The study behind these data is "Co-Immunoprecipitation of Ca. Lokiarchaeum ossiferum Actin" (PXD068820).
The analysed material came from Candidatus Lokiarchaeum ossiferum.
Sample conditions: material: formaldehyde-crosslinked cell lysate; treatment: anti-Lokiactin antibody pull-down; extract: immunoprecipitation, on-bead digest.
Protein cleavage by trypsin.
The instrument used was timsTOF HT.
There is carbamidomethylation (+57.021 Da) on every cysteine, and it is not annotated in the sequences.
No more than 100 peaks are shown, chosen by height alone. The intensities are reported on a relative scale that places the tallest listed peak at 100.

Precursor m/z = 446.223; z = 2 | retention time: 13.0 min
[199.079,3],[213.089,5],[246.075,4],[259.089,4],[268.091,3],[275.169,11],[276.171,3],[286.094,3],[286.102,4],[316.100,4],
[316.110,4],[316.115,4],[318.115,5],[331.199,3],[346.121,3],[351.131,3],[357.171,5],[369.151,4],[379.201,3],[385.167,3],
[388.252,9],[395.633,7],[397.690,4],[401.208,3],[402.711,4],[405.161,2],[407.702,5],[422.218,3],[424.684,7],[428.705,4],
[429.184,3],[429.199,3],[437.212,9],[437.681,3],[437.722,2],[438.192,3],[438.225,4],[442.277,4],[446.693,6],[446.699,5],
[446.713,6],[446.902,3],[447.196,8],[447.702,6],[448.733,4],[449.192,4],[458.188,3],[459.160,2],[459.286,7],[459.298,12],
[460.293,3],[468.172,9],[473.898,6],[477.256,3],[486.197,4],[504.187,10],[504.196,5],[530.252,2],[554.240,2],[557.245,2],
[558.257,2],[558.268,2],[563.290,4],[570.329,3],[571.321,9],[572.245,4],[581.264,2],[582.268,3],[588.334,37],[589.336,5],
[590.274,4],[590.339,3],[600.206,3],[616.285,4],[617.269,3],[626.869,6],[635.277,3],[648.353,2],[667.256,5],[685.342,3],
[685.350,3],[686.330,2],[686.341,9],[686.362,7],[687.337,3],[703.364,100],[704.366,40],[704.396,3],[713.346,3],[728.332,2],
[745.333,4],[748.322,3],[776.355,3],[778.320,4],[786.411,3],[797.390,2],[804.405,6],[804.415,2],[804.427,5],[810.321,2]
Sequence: STDEAIQK
Conf.: firm
Not ruled out: nothing close
Modified residues: none | Molecular formula: C36H62N10O16 | Backbone bonds with an ion: 7 of 7 | Protein: Branched-chain-amino-acid transaminase (NEF87_001447, A0ABY6HQJ4) | Taxon: Candidatus Lokiarchaeum
Assigned peaks: y2 at 275.169, y3 at 388.252, y4 at 459.298, y5 at 588.334, y6 at 703.364, y7 at 804.405, y7(2+) at 402.711, b5 at 504.196, b6 at 617.269, b7 at 745.333, y5-18 at 570.329, y6-18 at 685.350, y6-17 at 686.330, y7-18 at 786.411, b3-18 at 286.102, p-18(2+) at 437.212, DEA internal at 316.115, TDE internal at 346.121, DEAI internal at 429.199, y2 iso1 at 276.171, y5 iso1 at 589.336, y5 iso2 at 590.339, y6 iso1 at 704.366